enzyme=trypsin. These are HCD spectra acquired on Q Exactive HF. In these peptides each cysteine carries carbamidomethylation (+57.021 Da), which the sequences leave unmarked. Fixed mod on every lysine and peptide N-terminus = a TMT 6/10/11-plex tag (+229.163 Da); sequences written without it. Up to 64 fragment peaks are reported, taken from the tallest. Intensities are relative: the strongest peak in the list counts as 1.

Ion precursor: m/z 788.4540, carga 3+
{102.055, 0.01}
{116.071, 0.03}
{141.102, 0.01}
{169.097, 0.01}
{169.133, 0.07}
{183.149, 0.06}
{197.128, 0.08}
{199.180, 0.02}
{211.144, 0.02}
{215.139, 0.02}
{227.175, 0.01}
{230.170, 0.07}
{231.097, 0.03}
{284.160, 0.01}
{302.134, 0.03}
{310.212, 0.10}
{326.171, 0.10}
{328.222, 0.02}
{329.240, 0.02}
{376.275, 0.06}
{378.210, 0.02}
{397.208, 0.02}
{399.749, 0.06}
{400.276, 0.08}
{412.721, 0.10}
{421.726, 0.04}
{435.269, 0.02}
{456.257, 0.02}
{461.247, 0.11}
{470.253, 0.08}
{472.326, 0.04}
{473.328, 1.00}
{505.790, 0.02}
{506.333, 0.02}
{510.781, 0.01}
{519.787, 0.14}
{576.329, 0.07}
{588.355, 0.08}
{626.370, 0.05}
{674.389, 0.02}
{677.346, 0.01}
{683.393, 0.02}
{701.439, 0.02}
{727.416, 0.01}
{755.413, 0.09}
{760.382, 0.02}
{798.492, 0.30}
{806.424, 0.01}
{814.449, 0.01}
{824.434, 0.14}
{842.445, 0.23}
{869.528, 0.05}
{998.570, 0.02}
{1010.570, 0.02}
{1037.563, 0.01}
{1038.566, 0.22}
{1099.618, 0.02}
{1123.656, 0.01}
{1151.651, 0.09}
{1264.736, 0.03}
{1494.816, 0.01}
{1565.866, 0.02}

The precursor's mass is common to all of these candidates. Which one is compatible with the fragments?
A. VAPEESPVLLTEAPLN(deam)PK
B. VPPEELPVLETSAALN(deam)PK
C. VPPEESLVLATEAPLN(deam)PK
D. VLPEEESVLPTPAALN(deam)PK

VAPEESPVLLTEAPLN(deam)PK, labeled A.

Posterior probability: 99%
Peak labels: {"y(2)+": 473.328, "y(5)+": 798.492, "b(6)+": 842.445, "b(8)+": 1038.566, "b(6)-H2O+": 824.434, "internal PVL": 310.212, "internal PLN(deam)": 326.171, "b(9)+": 1151.651, "b(5)+": 755.413, "y(3)+": 588.355, "internal PV": 197.128, "b(2)+": 400.276, "tag ion": 230.170, "internal PV-CO": 169.133, "y(5)++": 399.749, "internal PL-CO": 183.149, "y(1)+": 376.275, "y(6)+": 869.528, "b(4)+": 626.370, "internal TE": 231.097, "internal TEA": 302.134, "b(10)+": 1264.736, "internal PL": 211.144, "y(4)+": 701.439, "internal APLN(deam)": 397.208, "internal LT": 215.139, "b(1)+": 329.240, "b(13)+": 1565.866, "y(8)+": 1099.618, "a(8)+": 1010.570, "internal LLT": 328.222, "y(6)++": 435.269, "y(7)+": 998.570, "internal LL-CO": 199.180, "b(12)+": 1494.816, "a(6)+": 814.449, "internal LL": 227.175, "Imm-E": 102.055, "internal SPV": 284.160, "a(5)+": 727.416, "internal AP": 169.097, "internal AP-CO": 141.102, "a(9)+": 1123.656}